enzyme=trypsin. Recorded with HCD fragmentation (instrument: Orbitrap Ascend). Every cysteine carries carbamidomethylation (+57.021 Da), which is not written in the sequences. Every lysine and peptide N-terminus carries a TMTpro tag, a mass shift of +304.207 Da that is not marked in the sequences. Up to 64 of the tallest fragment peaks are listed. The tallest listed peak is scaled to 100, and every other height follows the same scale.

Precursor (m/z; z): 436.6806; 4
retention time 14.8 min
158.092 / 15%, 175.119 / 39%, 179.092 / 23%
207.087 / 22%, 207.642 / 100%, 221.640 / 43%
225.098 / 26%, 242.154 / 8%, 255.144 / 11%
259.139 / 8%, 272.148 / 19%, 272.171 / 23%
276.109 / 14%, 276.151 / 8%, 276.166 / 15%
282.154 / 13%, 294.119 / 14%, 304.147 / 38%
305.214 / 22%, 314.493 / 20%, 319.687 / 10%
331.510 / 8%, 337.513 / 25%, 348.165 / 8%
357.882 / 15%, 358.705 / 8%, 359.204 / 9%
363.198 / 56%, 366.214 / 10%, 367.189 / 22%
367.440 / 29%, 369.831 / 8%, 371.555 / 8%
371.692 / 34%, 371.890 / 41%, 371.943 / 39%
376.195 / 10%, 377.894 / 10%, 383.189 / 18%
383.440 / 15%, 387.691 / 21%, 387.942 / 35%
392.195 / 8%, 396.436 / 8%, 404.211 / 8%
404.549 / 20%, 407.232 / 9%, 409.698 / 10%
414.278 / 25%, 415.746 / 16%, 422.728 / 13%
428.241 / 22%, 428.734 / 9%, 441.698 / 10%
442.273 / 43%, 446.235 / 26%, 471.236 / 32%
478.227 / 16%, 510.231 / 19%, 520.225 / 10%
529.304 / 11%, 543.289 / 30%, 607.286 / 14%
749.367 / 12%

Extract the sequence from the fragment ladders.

The precursor is at m/z 436.6806, its charge is 4+, and its neutral mass is 1742.693 Da.

y series, reading in from the C-terminus, initial value water plus a proton (19.018):
y1 175.119: +156.101 = R
y2 276.166: +101.047 = T
y3 363.198: +87.032 = S
y4 510.231: +147.033 = M(+15.99)
y5 607.286: +97.055 = P
The gap from the last y ion to the whole peptide (MH+) is 1136.41, which corresponds to an unresolved gap

The b ladder begins at 1.007 (a proton) and is read from the N-terminus:
b1 442.273: +441.266 = H with the terminal +304.21
b2 529.304: +87.031 = S

Given the precursor mass, the b ion at 529.304 and the y ion at 607.286 break bonds that are 608.12 apart: an unresolved gap

From these steps alone: HS[608.12]PM[Oxidation]STR.

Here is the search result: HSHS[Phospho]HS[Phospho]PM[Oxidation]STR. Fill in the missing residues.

Gap 608.12 -> HS[Phospho]HS[Phospho] (608.115)
Peptide mass: 1742.692 Da (calculated).

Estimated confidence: 0.95
Annotated peaks:
y3: 363.198
b1++: 221.640
b1: 442.273
y1: 175.119
y5++: 304.147
y5-CH4SO: 543.289
y4-CH4SO: 446.235
a1: 414.278
tag ion: 305.214
y4: 510.231
y5-CH4SO++: 272.148
y1-NH3: 158.092
y2: 276.166
y5: 607.286
b2: 529.304
b6-H3PO4++: 520.225
y2-NH3: 259.139